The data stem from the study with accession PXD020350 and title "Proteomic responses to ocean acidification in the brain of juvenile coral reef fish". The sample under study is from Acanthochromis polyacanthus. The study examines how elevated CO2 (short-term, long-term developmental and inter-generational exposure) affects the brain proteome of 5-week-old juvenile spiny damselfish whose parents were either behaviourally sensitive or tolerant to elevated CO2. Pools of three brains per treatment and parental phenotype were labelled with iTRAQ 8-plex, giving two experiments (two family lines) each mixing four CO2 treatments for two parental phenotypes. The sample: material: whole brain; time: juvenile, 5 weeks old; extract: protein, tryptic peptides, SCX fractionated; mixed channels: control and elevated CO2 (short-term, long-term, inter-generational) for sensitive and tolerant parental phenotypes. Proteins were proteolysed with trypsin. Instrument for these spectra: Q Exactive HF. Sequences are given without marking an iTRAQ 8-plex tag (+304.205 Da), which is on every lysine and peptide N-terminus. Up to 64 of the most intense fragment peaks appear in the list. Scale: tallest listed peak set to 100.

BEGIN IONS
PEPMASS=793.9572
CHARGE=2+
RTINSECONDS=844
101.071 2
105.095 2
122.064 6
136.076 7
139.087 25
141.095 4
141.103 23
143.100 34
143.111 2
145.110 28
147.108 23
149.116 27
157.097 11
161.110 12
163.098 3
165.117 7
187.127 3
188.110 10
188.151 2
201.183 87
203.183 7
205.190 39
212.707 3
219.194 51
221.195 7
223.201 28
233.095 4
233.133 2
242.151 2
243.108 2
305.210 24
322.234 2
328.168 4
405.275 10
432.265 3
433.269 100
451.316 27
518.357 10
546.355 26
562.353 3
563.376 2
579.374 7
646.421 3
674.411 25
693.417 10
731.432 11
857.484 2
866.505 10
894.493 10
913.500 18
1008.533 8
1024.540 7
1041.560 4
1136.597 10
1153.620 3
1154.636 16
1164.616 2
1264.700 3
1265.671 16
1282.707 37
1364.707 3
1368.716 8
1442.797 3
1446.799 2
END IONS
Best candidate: QLQGYNQK
Assignment confidence: very high
Runners-up: -
Elemental formula: C56[13C]14H115N19[15N]2O20
Calculated mass: 1585.9038 Da
Error: -2.5 ppm
Backbone bonds with an ion: 7 of 7
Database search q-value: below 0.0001
Order not fixed by the main ion series: none
Peak assignments:
- 101.071: Imm-Q
- 136.076: Imm-Y
- 305.210: cleaved tag
- 405.275: a1
- 433.269: b1
- 451.316: y1
- 518.357: a2
- 546.355: b2
- 562.353: y2-NH3
- 579.374: y2
- 646.421: a3
- 674.411: b3
- 693.417: y3
- 731.432: b4
- 866.505: a5
- 894.493: b5
- 913.500: y5
- 1008.533: b6
- 1024.540: y6-NH3
- 1041.560: y6
- 1136.597: b7
- 1154.636: y7